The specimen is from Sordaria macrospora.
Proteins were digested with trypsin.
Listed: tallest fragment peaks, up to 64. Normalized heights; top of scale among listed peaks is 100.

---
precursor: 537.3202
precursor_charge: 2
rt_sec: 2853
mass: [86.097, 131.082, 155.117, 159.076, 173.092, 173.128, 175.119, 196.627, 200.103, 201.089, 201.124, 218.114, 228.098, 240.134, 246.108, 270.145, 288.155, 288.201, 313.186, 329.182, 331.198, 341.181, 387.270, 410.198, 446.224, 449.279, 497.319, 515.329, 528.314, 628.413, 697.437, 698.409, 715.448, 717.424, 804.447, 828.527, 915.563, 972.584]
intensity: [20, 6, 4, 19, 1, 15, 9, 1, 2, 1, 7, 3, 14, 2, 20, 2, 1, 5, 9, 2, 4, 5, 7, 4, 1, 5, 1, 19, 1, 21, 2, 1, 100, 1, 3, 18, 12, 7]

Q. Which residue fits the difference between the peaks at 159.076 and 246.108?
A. The gap amounts to 87.032; the matching residue is serine (S) at residue mass 87.032.

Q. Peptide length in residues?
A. Residues: 10.

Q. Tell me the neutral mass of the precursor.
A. 1072.626 Da, which is the difference m/z − 1.00728 multiplied by 2.

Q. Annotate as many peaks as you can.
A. 86.097: immonium L/I, 131.082: a2, 159.076: b2, 173.128: internal SI-CO, 175.119: y1, 201.124: internal SI, 218.114: a3, 228.098: b3-H2O, 246.108: b3, 270.145: internal SIS-H2O, 288.155: internal SIS, 288.201: y2, 329.182: internal SLQ, 341.181: b4-H2O, 387.270: y3, 446.224: b5, 449.279: y8-H2O^2+, 497.319: y4-H2O, 515.329: y4, 528.314: parent-H2O^2+, 628.413: y5, 697.437: y6-H2O, 715.448: y6, 828.527: y7, 915.563: y8, 972.584: y9

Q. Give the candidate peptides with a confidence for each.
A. TGSISLQVLR
Match confidence: 0.99

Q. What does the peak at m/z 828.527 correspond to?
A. m/z 828.527, ion y7, the last 7 residues (ISLQVLR), charge 1+.

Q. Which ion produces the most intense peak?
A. That peak, m/z 715.448, is y6: the last 6 residues (SLQVLR), charge 1+.

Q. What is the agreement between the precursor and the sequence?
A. +1.7 ppm, based on a calculated m/z of 537.3193.